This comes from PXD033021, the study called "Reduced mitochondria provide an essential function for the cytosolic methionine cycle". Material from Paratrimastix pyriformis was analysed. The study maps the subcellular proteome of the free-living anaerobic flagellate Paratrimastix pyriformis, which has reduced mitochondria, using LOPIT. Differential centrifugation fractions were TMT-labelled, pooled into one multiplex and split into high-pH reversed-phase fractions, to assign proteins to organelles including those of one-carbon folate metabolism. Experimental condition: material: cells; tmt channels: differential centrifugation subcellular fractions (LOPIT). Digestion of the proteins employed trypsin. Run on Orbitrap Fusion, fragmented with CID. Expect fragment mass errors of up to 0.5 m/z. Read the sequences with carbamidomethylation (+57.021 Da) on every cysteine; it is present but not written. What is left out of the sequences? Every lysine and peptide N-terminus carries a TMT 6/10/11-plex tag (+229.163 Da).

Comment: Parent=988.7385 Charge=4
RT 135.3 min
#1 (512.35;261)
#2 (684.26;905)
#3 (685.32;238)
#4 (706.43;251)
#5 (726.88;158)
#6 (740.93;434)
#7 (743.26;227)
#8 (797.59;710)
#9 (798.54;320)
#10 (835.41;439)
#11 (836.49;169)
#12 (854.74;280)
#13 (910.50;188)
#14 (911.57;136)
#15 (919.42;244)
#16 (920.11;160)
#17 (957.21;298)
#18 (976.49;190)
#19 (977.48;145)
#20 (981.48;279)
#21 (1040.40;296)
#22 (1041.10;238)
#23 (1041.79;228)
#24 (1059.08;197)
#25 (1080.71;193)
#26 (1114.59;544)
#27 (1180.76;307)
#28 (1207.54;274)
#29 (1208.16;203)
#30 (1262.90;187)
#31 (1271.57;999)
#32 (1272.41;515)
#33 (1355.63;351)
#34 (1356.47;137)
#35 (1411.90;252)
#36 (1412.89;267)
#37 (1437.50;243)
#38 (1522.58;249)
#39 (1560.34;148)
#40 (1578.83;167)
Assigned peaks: 1271.57 -> b(21)²⁺ | 684.26 -> y(6) | 797.59 -> y(7) | 835.41 -> b(6) | 740.93 -> b(12)²⁺ | 1355.63 -> b(23)²⁺ | 798.54 -> y(7) M+1 | 854.74 -> b(14)²⁺ | 981.48 -> y(9) | 1207.54 -> b(20)²⁺ | 1412.89 -> y(13) M+1 | 512.35 -> y(4) | 1411.90 -> y(13) | 706.43 -> b(5) | 919.42 -> b(15)²⁺ | 685.32 -> y(6) M+1 | 1080.71 -> y(10) | 976.49 -> b(16)²⁺ | 910.50 -> y(8) | 836.49 -> b(6) M+1 | 911.57 -> y(8) M+1
Proposed sequence: QGGPHEPAFCGLLNEDQFGEQPAYVALLGDVHTR (0.90)
Molecular formula: C172[13C]4H264N47[15N]O54S
Calculated mass: 3950.9213 Da
Precursor error: +0.9 ppm
Matched intensity: 61%
Bond coverage: 15 of 33
Protein: Uncharacterized protein (PAPYR_5637, A0ABQ8UMV8)
Species: Paratrimastix pyriformis
Order not fixed by the main ion series: Q1-H5, P7-L12, L13-N14, Q17-E20, P22-A23, G29-D30, V31-R34